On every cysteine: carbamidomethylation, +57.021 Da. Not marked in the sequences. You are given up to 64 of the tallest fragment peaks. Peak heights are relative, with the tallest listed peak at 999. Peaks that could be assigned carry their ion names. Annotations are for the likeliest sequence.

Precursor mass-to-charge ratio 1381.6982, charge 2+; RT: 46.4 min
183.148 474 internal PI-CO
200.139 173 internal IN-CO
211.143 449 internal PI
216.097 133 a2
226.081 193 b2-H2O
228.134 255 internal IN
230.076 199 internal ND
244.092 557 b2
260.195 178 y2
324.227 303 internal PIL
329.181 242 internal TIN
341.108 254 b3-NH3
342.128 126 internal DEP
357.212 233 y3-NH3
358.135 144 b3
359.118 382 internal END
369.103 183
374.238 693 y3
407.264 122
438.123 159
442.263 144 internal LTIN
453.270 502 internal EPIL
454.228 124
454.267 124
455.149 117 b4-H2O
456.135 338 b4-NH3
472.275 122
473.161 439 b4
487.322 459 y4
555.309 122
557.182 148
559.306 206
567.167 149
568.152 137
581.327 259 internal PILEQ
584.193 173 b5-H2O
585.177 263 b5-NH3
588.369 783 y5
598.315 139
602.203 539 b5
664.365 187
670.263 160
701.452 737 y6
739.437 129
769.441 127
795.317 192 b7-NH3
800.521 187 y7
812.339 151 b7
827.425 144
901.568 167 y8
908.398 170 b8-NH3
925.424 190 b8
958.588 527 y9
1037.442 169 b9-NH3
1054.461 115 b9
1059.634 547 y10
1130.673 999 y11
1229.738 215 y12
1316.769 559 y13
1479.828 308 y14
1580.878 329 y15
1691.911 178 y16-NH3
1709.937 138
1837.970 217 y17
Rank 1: NENDEPILEQTYSVATGTVLTINIK
Probability: 99%
Elemental formula: C120H196N30O44
Calculated monoisotopic mass: 2761.4022 Da
Matched intensity: 85%
Backbone bonds with an ion: 21 of 24
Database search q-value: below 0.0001
Source protein: Aconitase (Fjoh_1951, A5FII7)
Taxon: Flavobacterium johnsoniae
Neutral mass: 2761.382 Da
Residues whose order the peaks leave open: N1-E2, P6-I7, I24-K25

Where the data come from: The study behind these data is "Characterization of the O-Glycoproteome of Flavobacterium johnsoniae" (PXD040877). Sample species: Flavobacterium johnsoniae UW101. Sample conditions: strain: UW101; material: soluble fraction; extract: SDS-PAGE gel bands, trypsin digest. Digestion of the proteins employed trypsin. The mass spectrometer was Orbitrap Fusion Lumos.